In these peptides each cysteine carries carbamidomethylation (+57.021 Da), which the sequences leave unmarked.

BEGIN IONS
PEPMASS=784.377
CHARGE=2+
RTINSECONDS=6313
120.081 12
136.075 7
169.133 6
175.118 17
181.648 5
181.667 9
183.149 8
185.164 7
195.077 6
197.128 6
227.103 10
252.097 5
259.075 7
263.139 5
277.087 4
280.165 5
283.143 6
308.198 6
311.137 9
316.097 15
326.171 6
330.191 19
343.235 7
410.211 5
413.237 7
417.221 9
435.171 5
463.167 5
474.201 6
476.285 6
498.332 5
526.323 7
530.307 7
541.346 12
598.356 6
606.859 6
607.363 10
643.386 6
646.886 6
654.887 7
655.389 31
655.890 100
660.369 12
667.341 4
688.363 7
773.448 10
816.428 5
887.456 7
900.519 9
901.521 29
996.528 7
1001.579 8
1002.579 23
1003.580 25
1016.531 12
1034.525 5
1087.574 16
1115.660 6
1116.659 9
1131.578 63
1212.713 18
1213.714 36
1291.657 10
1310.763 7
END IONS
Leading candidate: EM(+15.99)GFADQLSAVIDR, probability 0.99
Mods: oxidation on M2
Chemical formula: C66H106N18O24S
Theoretical neutral mass: 1566.7348 Da
Matched intensity: 19%
Cleavages seen: 7 of 13
Source protein: Protein Rv3753c (Rv3753c, O69720)
Residues: 157-170
Measured neutral mass: 1566.739 Da
Identified fragments: 901.52 (y8) | 175.12 (y1) | 1087.57 (y10) | 316.10 (b3-H2O) | 660.37 (y6) | 1016.53 (y9) | 120.08 (immonium F) | 773.45 (y7) | 1291.66 (y12) | 259.08 (b2-H2O) | 463.17 (b4-H2O) | 277.09 (b2)
Probable second peptide in the scan: AGEPPLTGSLLIGGAGR [z=2] - 417.22 (y5) | 530.31 (y6) | 643.39 (y7) | 1001.58 (y11)

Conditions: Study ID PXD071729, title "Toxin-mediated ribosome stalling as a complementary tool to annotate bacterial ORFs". Origin (species): Mycobacterium tuberculosis H37Rv. Proteins were cut into peptides with trypsin. Instrument for these spectra: Orbitrap Eclipse.